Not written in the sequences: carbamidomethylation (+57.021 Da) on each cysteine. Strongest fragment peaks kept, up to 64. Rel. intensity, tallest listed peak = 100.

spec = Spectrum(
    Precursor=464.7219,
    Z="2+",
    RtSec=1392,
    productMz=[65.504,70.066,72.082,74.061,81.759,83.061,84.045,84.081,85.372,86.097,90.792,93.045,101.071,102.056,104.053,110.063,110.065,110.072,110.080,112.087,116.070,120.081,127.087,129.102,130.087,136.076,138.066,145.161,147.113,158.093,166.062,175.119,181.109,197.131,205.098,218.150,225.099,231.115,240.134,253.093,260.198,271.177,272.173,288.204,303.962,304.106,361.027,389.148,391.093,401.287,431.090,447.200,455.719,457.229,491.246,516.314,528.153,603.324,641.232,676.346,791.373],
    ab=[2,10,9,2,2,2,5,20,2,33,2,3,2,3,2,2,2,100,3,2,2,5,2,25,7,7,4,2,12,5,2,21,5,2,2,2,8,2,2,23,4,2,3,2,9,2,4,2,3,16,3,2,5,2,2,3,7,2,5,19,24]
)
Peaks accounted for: [(175.12, "y(1)"), (288.20, "y(2)"), (401.29, "y(3)"), (516.31, "y(4)"), (676.35, "y(5)"), (791.37, "y(6)"), (253.09, "b(2)"), (528.15, "b(4)"), (641.23, "b(5)"), (158.09, "y(1)-NH3"), (271.18, "y(2)-NH3"), (225.10, "a(2)"), (389.15, "CDL internal"), (391.09, "DCD internal"), (86.10, "imm L/I"), (110.07, "imm H"), (112.09, "imm R-NH3")]
Possible identities:
1. HDCDLLR - 0.90
Monoisotopic mass: 927.4233 Da
Precursor mass error: +6.5 ppm
Explained intensity: 59%
Bond coverage: 6 of 6
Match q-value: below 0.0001
Neutral mass: 927.429 Da

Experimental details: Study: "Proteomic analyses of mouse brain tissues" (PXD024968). Sampled organism(s): Mus musculus. The proteins were cleaved with trypsin. Instrument: Q Exactive HF; fragmentation: HCD.